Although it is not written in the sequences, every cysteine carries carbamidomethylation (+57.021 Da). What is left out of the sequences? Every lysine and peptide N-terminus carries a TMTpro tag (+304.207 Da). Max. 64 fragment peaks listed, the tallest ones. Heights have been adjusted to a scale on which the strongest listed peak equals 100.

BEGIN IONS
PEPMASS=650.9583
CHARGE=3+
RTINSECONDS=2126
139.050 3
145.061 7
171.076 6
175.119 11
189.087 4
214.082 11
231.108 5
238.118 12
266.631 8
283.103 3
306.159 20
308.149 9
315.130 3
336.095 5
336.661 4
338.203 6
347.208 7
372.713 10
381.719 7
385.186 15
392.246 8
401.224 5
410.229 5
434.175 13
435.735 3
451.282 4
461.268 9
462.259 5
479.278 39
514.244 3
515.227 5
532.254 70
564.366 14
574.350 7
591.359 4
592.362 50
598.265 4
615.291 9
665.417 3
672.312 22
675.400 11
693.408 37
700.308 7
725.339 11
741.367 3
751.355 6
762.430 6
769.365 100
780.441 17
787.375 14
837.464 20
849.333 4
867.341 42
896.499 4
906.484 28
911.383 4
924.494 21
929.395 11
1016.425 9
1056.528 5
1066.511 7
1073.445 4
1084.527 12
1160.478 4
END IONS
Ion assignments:
769.37  y7-H3PO4
532.25  y4
592.36  b3
867.34  y7
479.28  b2
693.41  b4
906.48  b7-H2O
672.31  y6-H3PO4
924.49  b7
306.16  y2
837.46  b6
780.44  b5
385.19  y7-H3PO4++
564.37  a3
434.18  y7++
1084.53  b8
929.40  y8-H3PO4
675.40  b4-H2O
175.12  y1
308.15  y5-H3PO4++
615.29  y5-H3PO4
461.27  b2-H2O
1016.43  y9-H3PO4
392.25  b1
266.63  y4++
1066.51  b8-H2O
574.35  b3-H2O
145.06  int SG
171.08  int TS-H2O
762.43  b5-H2O
1056.53  a8
336.10  int PGT[Phospho]
515.23  y4-NH3
896.50  a7
1073.45  y10-H3PO4
849.33  y7-H2O
189.09  int TS
451.28  a2
1160.48  y11-H3PO4
336.66  y6-H3PO4++
665.42  a4
514.24  y4-H2O
Hits:
#1 SSITSGSCPGT[Phospho]PEMR 99%
Molecular formula: C69[13C]7H129N20[15N]2O31PS2
Monoisotopic mass: 1949.8549 Da
Share of listed intensity explained: 83%
Protein's organism: Homo sapiens
Cleavage: one end was not made by the enzyme

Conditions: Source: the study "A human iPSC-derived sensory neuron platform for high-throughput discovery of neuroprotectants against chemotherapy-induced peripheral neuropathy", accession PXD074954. The biological material was derived from Homo sapiens. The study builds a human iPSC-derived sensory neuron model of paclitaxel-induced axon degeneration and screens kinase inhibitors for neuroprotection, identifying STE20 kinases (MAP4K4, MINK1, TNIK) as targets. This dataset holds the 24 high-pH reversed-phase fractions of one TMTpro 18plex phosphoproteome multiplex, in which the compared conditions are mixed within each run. Sample details: run type: fraction series; extract: Fe-NTA phosphopeptide enrichment; fraction: 23. Peptides were generated by digestion with trypsin. Which instrument and fragmentation? Orbitrap Ascend and HCD.